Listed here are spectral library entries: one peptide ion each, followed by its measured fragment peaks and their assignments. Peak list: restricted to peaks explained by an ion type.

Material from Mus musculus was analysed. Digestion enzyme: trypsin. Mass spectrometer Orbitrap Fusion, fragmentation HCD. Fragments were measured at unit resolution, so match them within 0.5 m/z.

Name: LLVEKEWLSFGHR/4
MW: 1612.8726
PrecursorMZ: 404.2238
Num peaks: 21
159.02 88 imm W
175.01 54 y1
199.14 64 a2
369.15 67 y3
370.22 20 y3 iso1
387.13 16 y9^3+
516.21 52 y4
517.32 16 y4 iso1
580.38 14 y9^2+
585.33 9 y5-H2O
603.24 100 y5
604.31 42 y5 iso1
716.42 25 y6
717.35 11 y6 iso1
884.47 5 y7-H2O
898.47 2 b7
902.47 34 y7
903.49 16 y7 iso1
1013.51 4 y8-H2O
1031.46 19 y8
1032.45 15 y8 iso1
P(correct): 99%

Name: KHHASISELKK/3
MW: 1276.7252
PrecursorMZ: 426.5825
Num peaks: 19
147.09 64 y1
272.35 23 b5-H2O^2+
275.23 37 y2
388.25 27 y3
420.73 66 p-H2O^3+
446.19 100 b8^2+
506.83 27 y9^2+
517.32 28 y4
575.38 54 y10^2+
604.36 61 y5
605.34 22 y5 iso1
804.42 12 y7
805.39 7 y7 iso1
873.43 5 b8-NH3
875.44 13 y8
876.42 6 y8 iso1
890.35 6 b8
1003.54 6 b9
1004.51 4 b9 iso1
P(correct): 99%

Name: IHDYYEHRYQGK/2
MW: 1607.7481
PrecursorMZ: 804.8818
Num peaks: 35
147.09 3 y1
204.03 4 y2
223.14 9 a2
251.18 62 b2
314.11 3 y3-H2O
332.15 7 y3
348.17 3 b3-H2O
366.11 38 b3
367.18 5 b3 iso1
495.33 6 y4
529.25 9 b4
622.50 13 y9^2+
651.35 10 y5
679.74 22 y10^2+
703.47 26 b10^2+
748.50 100 y11^2+
788.38 27 y6
796.03 72 p-H2O^2+
821.32 13 b6
822.33 6 b6 iso1
917.42 16 y7
918.39 6 y7 iso1
930.40 6 a7
958.43 5 b7
1080.50 20 y8
1081.41 11 y8 iso1
1114.41 10 b8
1115.52 5 b8 iso1
1225.66 3 y9-H2O
1243.59 32 y9
1244.57 22 y9 iso1
1277.50 5 b9
1341.61 4 y10-NH3
1358.58 48 y10
1359.55 49 y10 iso1
P(correct): 99%

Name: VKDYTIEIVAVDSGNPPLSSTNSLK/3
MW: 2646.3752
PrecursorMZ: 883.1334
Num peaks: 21
129.06 10 y1-H2O
136.09 5 imm Y
228.14 4 b2
242.13 6 y2-H2O
329.22 4 y3-H2O
522.46 100 y10^2+
720.33 9 b6
736.42 7 y7
849.47 13 y8 or b7
946.54 21 y9
947.50 10 y9 iso1
962.51 12 b8
963.51 7 b8 iso1
1043.49 50 y10 or b20^2+
1061.65 11 b9
1071.49 19 y21^2+
1132.57 13 b10
1133.53 6 b10 iso1
1231.69 7 b11
1604.75 6 b15
1605.76 4 b15 iso1
P(correct): 99%

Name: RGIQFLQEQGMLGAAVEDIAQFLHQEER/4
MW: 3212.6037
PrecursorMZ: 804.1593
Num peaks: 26
120.21 4 imm F
129.07 8 a1
228.22 4 b4^2+
304.17 5 y2
358.34 9 b6^2+
455.32 8 b4
486.77 8 b8^2+
579.51 51 b10^2+ or y9^2+
602.38 15 b5
603.52 6 b5 iso1
693.43 7 y11^2+
698.30 10 y5
715.45 21 b6
807.51 16 y13^2+
843.51 40 b7
878.67 15 y15^2+
907.13 100 y16^2+
963.67 39 y17^2+
1057.39 18 y19^2+
1121.84 7 y20^2+
1157.61 27 y9 or b10
1186.25 11 y21^2+
1271.62 5 b11-NH3
1288.60 12 b11
1289.68 10 b11 iso1
1514.72 5 y12
P(correct): 99%